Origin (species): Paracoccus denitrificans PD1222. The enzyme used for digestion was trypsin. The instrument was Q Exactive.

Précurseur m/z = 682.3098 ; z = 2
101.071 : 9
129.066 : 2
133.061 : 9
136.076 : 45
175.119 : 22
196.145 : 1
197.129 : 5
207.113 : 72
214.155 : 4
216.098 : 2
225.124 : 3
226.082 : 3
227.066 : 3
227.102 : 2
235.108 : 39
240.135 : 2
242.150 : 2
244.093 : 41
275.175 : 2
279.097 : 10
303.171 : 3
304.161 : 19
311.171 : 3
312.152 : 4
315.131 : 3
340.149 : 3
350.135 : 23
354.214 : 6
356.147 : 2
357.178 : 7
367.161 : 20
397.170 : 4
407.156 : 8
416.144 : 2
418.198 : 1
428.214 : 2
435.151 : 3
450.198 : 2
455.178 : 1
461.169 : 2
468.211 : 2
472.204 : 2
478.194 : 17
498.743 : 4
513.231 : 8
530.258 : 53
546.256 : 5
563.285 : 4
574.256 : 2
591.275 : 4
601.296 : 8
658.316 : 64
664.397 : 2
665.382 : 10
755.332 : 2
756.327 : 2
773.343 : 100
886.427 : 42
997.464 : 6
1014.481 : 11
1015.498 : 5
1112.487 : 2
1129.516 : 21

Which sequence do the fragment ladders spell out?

At charge 2+, a precursor m/z of 682.3098 gives a neutral mass of 1362.605 Da.

y ions, from the C-terminus, starting at water plus a proton (19.018):
y1 175.119: +156.101 = R
y2 304.161: +129.042 = E
y4 530.258: +226.097 = possibly E + P
y5 601.296: +71.038 = A
y6 658.316: +57.020 = G
y7 773.343: +115.027 = D
y8 886.427: +113.084 = L/I
y9 1014.481: +128.054 = Q
y10 1129.516: +115.035 = D
MH+ - last y ion: 234.10 = possibly A + Y, or F + S, or H + P

b series (read from the N-terminus; start 1.007, a proton):
b2 235.108: +234.101 = possibly A + Y, or F + S, or H + P
b3 350.135: +115.027 = D
b4 478.194: +128.059 = Q
b5 591.275: +113.081 = L/I

Putting the steps together: [234.101 Da]DQLDGA[226.097 Da]ER. This is not a full sequence. Mass does not tell L from I, so L stands for either.

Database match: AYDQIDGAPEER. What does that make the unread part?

AY accounts for the 234.101 gap (calc. 234.100).
PE accounts for the 226.097 gap (calc. 226.095).
The whole peptide comes to 1362.605 Da, against 1362.605 measured.

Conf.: confident, 99%
Peaks accounted for: 175.119 = y1; 304.161 = y2; 530.258 = y4; 601.296 = y5; 658.316 = y6; 773.343 = y7; 886.427 = y8; 1014.481 = y9; 1129.516 = y10; 235.108 = b2; 350.135 = b3; 478.194 = b4; 591.275 = b5; 513.231 = y4-NH3; 755.332 = y7-H2O; 997.464 = y9-NH3; 498.743 = y9-H2O^2; 1112.487 = y10-NH3; 461.169 = b4-NH3; 574.256 = b5-NH3; 207.113 = a2; 450.198 = a4; 563.285 = a5; 129.066 = internal GA; 214.155 = internal QI-CO; 216.098 = internal DQ-CO; 227.102 = internal PE; 242.150 = internal QI; 244.093 = internal DQ; 279.097 = internal YD; 356.147 = internal PEE; 357.178 = internal DQI; 407.156 = internal YDQ; 472.204 = internal DQID; 101.071 = imm(Q); 136.076 = imm(Y)